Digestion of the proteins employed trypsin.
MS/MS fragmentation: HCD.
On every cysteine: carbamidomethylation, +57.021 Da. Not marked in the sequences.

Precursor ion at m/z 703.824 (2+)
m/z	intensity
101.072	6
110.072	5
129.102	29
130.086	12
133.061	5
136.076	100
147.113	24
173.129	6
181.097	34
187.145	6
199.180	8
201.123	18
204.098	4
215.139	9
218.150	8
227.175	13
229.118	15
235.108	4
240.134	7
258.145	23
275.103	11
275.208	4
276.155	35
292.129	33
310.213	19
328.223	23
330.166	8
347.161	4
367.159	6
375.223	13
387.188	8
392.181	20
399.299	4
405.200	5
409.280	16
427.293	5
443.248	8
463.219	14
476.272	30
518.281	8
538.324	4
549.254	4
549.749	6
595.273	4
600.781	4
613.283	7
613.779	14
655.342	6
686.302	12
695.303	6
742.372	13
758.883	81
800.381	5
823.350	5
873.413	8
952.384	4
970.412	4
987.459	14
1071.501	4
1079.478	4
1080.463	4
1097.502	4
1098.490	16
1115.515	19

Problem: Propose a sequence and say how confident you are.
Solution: YQQNMSHLEEK
Probability: 99%

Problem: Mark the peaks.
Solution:
  136.076 Imm-Y
  276.155 y2
  292.129 b2
  129.102 y1-H2O
  147.113 y1
  258.145 y2-H2O
  1115.515 y9
  1098.490 y9-NH3
  613.779 y10-NH3^2
  987.459 y8
  742.372 y6
  130.086 y1-NH3
  275.103 b2-NH3
  387.188 y3-H2O
  518.281 y4
  873.413 y7
  613.283 y10-H2O^2
  101.072 Imm-Q
  655.342 y5
  549.749 y9-NH3^2
  695.303 precursor-NH3^2
  405.200 y3
  110.072 Imm-H
  549.254 y9-H2O^2
  1097.502 y9-H2O

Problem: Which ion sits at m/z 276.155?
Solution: m/z 276.155 = y2; the last 2 residues (EK), charge 1+.

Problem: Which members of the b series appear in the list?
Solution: b2.